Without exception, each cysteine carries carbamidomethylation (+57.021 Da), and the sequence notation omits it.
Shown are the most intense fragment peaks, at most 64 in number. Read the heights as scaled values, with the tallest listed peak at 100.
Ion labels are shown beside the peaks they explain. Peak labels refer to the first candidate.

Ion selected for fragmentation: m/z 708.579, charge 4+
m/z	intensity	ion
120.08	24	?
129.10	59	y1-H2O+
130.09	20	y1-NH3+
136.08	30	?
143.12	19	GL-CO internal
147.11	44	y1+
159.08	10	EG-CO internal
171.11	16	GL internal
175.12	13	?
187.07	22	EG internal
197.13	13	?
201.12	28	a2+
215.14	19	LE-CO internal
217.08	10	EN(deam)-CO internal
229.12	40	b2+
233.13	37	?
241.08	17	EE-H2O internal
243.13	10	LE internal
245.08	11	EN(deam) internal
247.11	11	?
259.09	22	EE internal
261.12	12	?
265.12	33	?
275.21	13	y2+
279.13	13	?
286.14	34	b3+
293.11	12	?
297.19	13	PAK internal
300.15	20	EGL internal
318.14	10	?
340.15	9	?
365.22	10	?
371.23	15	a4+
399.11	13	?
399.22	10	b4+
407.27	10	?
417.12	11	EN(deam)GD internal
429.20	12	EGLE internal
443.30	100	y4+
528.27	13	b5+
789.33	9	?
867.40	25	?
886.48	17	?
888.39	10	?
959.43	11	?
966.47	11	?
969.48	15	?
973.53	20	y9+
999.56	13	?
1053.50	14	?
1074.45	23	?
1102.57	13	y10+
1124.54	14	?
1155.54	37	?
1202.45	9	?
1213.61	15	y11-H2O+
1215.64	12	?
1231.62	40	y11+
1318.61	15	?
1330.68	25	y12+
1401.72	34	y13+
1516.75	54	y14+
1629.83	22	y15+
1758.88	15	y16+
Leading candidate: VEGLEN(deam)GDEEELDAVEEGETKDPAKK
Confidence in the match: 85%
Lower-ranked matches: none
Mods: deamidation on N6
Elemental formula: C117H187N29O52
Calculated mass: 2830.2880 Da
Backbone bonds with an ion: 15 of 25
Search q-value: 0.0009
Measured neutral mass: 2830.287 Da
Residues the ladder does not order: V1-E2, N6-E10, G18-D22, P23-A24

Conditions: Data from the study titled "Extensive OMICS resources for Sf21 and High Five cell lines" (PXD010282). Species in the dataset: Spodoptera frugiperda and Trichoplusia ni. Conditions of this sample: strain: Sf21; material: cells; extract: tryptic peptides, high pH reversed-phase prefractionated; method: MaxQuant Andromeda peak list, HCD FTMS. Cleavage enzyme: trypsin. Note that fragments of known charge are reported as if singly charged.